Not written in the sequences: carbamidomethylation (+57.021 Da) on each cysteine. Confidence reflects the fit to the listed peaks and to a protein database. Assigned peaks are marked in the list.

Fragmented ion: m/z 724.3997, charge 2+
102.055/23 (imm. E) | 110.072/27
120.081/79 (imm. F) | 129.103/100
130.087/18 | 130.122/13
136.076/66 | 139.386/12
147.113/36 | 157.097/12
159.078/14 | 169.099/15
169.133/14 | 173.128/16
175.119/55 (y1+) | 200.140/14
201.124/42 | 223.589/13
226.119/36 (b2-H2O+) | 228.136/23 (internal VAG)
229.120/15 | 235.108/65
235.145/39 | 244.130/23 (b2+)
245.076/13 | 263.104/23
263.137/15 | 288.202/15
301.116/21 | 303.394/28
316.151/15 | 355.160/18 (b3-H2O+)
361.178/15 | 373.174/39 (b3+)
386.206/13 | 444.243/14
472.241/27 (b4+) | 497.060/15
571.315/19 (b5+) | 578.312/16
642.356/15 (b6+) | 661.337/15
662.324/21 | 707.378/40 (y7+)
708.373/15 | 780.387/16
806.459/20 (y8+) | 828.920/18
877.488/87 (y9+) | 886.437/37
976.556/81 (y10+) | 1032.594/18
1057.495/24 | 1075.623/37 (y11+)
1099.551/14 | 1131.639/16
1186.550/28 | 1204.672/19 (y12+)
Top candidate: DKEVVAVSVAGAFR
Confidence in the match: 99%
Lower-ranked matches: none in contention
PTMs: none
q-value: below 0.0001
Precursor neutral mass: 1446.785 Da

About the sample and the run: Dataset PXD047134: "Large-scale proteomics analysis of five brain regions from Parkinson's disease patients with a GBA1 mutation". This one is from Homo sapiens. Sample details: material: brain tissue; clinical group: idiopathic Parkinson's disease. Proteolysis: trypsin. The measurements used Q Exactive HF as the mass spectrometer and HCD for fragmentation.